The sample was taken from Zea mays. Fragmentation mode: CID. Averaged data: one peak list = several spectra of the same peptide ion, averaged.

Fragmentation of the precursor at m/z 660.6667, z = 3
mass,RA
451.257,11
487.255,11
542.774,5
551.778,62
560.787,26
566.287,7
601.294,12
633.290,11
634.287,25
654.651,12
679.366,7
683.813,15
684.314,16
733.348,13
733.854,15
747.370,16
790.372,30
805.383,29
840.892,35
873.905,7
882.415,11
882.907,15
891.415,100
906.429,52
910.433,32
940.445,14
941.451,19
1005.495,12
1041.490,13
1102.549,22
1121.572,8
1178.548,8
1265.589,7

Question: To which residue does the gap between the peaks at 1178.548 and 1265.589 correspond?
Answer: The step is 87.041; serine (S) has residue mass 87.032 and matches it.

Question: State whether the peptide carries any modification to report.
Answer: Yes, this peptide carries carbamidomethylation on C11.

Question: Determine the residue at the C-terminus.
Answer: Arginine (R).

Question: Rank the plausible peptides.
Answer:
#1 VVTTNVTSHTC[Carbamidomethyl]TIDIYR [high]

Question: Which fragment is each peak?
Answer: 891.415 = y15 2+; 840.892 = y14 2+; 790.372 = y13 2+; 684.314 = y11 2+ iso1; 882.907 = y15-NH3 2+; 683.813 = y11 2+; 733.854 = y12 2+ iso1; 940.445 = y7; 733.348 = y12 2+; 1041.490 = y8; 654.651 = precursor-H2O 3+; 882.415 = y15-H2O 2+; 633.290 = y10 2+; 451.257 = y3; 1178.548 = y9; 679.366 = y5; 1265.589 = y10; 566.287 = y4

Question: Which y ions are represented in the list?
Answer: y3, y4, y5, y7, y8, y9, y10, y11, y12, y13, y14 and y15.

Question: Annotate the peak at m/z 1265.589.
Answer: m/z 1265.589 is labelled y10, which refers to the last 10 residues (SHTCTIDIYR), charge 1+.